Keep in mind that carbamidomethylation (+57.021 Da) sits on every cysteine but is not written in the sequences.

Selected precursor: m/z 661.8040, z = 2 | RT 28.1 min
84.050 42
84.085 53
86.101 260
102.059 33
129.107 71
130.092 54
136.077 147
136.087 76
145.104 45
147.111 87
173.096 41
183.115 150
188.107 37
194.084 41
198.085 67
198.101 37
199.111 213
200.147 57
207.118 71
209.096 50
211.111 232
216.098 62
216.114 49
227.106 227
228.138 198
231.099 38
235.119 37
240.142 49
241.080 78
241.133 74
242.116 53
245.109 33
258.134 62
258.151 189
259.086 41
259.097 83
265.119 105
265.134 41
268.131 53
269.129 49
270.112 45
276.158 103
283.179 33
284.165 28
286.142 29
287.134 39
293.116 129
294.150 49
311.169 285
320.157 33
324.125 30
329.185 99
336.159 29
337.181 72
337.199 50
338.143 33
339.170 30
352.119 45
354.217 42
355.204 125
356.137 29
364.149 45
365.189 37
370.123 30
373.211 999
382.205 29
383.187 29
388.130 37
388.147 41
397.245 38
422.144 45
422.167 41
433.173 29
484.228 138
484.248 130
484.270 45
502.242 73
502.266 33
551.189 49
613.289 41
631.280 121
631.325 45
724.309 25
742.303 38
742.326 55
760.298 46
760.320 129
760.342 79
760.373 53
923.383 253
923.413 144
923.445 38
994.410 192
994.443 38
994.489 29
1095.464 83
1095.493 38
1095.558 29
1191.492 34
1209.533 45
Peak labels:
m/z 147.111: y1
m/z 276.158: y2
m/z 373.211: y3
m/z 760.342: y6
m/z 923.413: y7
m/z 1095.493: y9
m/z 1209.533: y10
m/z 228.138: b2
m/z 258.151: y2-H2O
m/z 355.204: y3-H2O
m/z 484.248: y4-H2O
m/z 613.289: y5-H2O
m/z 742.326: y6-H2O
m/z 211.111: b2-NH3
m/z 382.205: b4-H2O
m/z 336.159: int. ATY
m/z 136.077: imm Y
Leading candidate: LNATYEEEPEK
Estimated confidence: leaning
Competing matches: LNTAYEEEPEK, doubtful

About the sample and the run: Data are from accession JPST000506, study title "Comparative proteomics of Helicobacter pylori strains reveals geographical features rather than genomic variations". Experimental condition: organism: Helicobacter pylori. Proteolysis: trypsin.